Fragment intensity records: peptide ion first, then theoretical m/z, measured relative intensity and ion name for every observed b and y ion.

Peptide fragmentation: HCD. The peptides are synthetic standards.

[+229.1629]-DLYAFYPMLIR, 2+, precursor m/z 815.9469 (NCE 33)
    175.1190   0.730 [y1]
    288.2030   0.070 [y2]
    345.1971   1.000 [b1]
    401.2871   0.060 [y3]
    458.2812   0.610 [b2]
    532.3276   0.020 [y4]
    621.3445   0.530 [b3]
    629.3803   0.290 [y5]
    692.3817   0.460 [b4]
    792.4437   0.240 [y6]
    839.4501   0.730 [b5]
    939.5121   0.260 [y7]
    1002.5134   0.620 [b6]
    1010.5492   0.380 [y8]
    1099.5662   0.020 [b7]
    1173.6125   0.360 [y9]
    1230.6067   0.140 [b8]
    1286.6965   0.320 [y10]
    1343.6907   0.080 [b9]
    1456.7748   0.050 [b10]

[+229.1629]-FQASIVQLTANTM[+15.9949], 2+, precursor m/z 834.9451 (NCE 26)
    166.0532   0.320 [y1]
    267.1009   1.000 [y2]
    381.1439   0.560 [y3]
    452.1810   0.300 [y4]
    553.2286   0.300 [y5]
    576.3343   0.110 [b3]
    663.3663   0.130 [b4]
    666.3127   0.080 [y6]
    776.4504   0.500 [b5]
    875.5188   0.710 [b6]
    1003.5774   0.660 [b7]
    1116.6615   0.700 [b8]
    1217.7091   0.500 [b9]
    1288.7462   0.280 [b10]
    1402.7892   0.180 [b11]

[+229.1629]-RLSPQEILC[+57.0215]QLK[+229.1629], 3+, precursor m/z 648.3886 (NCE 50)
    193.6393   0.180 [b1++]
    250.1813   0.040 [b2++]
    293.6974   0.150 [b3++]
    342.2237   0.130 [b4++]
    376.2757   1.000 [y1]
    386.2713   0.310 [b1]
    406.2530   0.690 [b5++]
    470.7743   0.600 [b6++]
    489.3598   0.520 [y2]
    499.3554   0.070 [b2]
    527.3163   0.060 [b7++]
    583.8584   0.010 [b8++]
    586.3874   0.110 [b3]
    617.4184   0.140 [y3]
    683.4402   0.130 [b4]
    777.4490   0.140 [y4]
    779.4472   0.030 [y11++]
    811.4988   0.260 [b5]
    890.5331   0.040 [y5]
    940.5413   0.470 [b6]
    1053.6254   0.040 [b7]

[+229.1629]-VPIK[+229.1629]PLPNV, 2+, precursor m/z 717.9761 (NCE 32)
    232.1292   0.020 [y2]
    329.1819   0.290 [y3]
    329.2386   1.000 [b1]
    426.2914   0.010 [b2]
    448.8203   0.200 [b4++]
    497.3467   0.020 [b5++]
    539.3188   0.050 [y5]
    553.8887   0.550 [b6++]
    602.4151   0.010 [b7++]
    659.4366   0.110 [b8++]
    896.6334   0.050 [b4]
    1106.7135   0.300 [y8]

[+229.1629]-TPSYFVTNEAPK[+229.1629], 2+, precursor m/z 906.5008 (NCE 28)
    331.2179   0.790 [b1]
    376.2757   0.080 [y1]
    473.3285   1.000 [y2]
    515.3027   0.050 [b3]
    544.3656   0.340 [y3]
    673.4082   0.090 [y4]
    678.3660   0.140 [b4]
    741.3955   0.250 [y11++]
    787.4511   0.100 [y5]
    825.4344   0.160 [b5]
    888.4988   0.270 [y6]
    924.5028   0.200 [b6]
    987.5672   0.120 [y7]
    1025.5505   0.060 [b7]
    1134.6356   0.100 [y8]
    1268.6360   0.210 [b9]
    1297.6990   0.030 [y9]
    1339.6731   0.370 [b10]
    1481.7838   0.380 [y11]

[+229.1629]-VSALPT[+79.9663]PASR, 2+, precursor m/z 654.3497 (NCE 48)
    175.1190   0.700 [y1]
    262.1510   0.240 [y2]
    329.2386   0.470 [b1]
    333.1881   0.050 [y3]
    416.2707   0.810 [b2]
    430.2408   0.700 [y4]
    487.3078   1.000 [b3]
    600.3918   0.430 [b4]